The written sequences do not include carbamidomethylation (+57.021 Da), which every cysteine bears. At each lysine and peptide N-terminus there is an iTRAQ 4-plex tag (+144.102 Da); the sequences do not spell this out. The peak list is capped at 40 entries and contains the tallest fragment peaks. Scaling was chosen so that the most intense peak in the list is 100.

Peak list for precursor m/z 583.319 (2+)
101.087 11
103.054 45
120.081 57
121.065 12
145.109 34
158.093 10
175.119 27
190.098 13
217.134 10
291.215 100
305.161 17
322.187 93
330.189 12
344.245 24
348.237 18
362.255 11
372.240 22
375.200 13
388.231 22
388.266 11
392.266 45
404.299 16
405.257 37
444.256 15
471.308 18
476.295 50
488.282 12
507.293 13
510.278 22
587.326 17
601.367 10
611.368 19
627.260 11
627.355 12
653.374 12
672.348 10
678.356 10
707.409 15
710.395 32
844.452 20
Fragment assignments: 175.12 is y1 | 322.19 is y2 | 678.36 is y5 | 375.20 is b2 | 488.28 is b3 | 601.37 is b4 | 844.45 is b6 | 158.09 is y1-NH3 | 305.16 is y2-NH3 | 120.08 is imm F | 145.11 is cleaved tag
Call: ETLLQDFR (0.99)
Modified residues: only the fixed ones
Elemental formula: C49[13C]3H84N13[15N]O16
Explained intensity: 32%
Cleavages seen: 5 of 7
Protein: Protein AMBP (AMBP, P02760)
Residues the ladder does not order: E1-T2, Q5-D6

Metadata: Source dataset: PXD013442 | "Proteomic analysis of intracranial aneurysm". The sample was obtained from Homo sapiens. enzyme=trypsin. The spectra come from LTQ Orbitrap, and fragmentation was by HCD.